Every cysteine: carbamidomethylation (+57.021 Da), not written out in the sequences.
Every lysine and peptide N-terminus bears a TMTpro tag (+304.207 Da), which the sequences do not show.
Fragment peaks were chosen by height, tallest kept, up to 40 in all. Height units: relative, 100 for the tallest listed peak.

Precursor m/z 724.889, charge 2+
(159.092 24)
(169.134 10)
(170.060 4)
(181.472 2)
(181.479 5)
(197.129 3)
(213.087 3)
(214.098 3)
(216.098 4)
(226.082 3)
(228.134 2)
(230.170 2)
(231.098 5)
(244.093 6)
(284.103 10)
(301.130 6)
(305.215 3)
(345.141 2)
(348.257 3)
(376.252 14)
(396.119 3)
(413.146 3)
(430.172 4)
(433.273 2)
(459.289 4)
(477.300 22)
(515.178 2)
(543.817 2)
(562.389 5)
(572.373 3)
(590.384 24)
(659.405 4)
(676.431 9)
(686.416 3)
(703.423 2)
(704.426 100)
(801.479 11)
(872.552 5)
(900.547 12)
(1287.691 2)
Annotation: b1 +A at 376.252, b2 +T at 477.300, b3 +L at 590.384, b4 +N at 704.426, b5 +P at 801.479, b6 +V at 900.547, y2-H2O at 231.098, y3-H2O at 345.141, b2-H2O at 459.289, b3-H2O at 572.373, b4-H2O at 686.416, a1 at 348.257, a3 at 562.389, a4 at 676.431, a6 at 872.552, internal PV-CO at 169.134, internal PV at 197.129, internal NE-CO at 216.098, internal NE-H2O at 226.082, internal LN at 228.134, internal NE at 244.093, internal WN at 301.130, internal WNE at 430.172, imm. W at 159.092, cleaved tag at 305.215
Sequence: ATLNPVWNET
Estimated probability: 99%
Calculated monoisotopic mass: 1447.7632 Da | Matched intensity: 85% | Bonds covered: 6 of 9 | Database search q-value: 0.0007 | Precursor neutral mass: 1447.763 Da | Specificity: one end was not made by the enzyme | Residues the ladder does not order: W7-T10

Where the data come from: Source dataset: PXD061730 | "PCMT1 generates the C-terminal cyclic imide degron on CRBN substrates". The study covers Homo sapiens and Mus musculus. The study tests whether the enzyme PCMT1 forms the C-terminal cyclic imide degron recognised by cereblon (CRBN), and how PCMT1 and CRBN regulate substrates such as GLUL and PPA1. The deposited runs are high-pH fractions of one TMT-multiplexed proteome of hippocampus from wild-type and Crbn knockout mice, with 4 mice per genotype. Recorded for this sample: run type: fraction series; material: hippocampus; tmt channels: wild type and Crbn knockout mice (4 each); fraction: 4. Peptides were produced with trypsin as the protease. Spectra from Orbitrap Eclipse, fragmentation method HCD.